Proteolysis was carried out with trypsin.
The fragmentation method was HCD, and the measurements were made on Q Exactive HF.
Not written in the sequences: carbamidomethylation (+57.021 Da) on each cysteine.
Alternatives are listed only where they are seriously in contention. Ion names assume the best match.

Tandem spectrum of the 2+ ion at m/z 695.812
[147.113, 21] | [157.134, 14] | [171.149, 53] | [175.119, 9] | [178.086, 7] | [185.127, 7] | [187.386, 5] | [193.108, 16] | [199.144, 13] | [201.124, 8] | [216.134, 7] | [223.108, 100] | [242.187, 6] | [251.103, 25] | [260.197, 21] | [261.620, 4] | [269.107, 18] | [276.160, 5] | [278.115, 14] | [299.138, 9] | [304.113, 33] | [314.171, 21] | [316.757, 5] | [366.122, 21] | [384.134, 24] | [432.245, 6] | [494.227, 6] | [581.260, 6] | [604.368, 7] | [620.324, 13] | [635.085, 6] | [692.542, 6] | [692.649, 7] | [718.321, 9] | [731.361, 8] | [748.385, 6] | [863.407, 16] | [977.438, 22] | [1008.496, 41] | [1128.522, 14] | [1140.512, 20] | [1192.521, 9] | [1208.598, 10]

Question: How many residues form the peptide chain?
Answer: It contains 12 residues.

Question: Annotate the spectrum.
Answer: 147.11 y1 +K; 260.20 y2 +I; 432.25 y4 +GD; 620.32 y6 +ST; 748.39 y7 +Q; 863.41 y8 +D; 977.44 y9 +N; 1140.51 y10 +Y; 251.10 b2 +SY; 242.19 y2-H2O; 731.36 y7-NH3; 223.11 a2

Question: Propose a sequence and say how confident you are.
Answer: SYYNDQSTGDIK (99%)

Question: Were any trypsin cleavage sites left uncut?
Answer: Zero missed sites.

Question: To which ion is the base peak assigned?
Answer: Ion: a2. m/z: 223.108. Corresponds to the first 2 residues (SY), charge 1+, minus CO.

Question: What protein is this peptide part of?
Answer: Hypoxanthine phosphoribosyltransferase (LOC510369, G3N0T0), residues 114 to 125.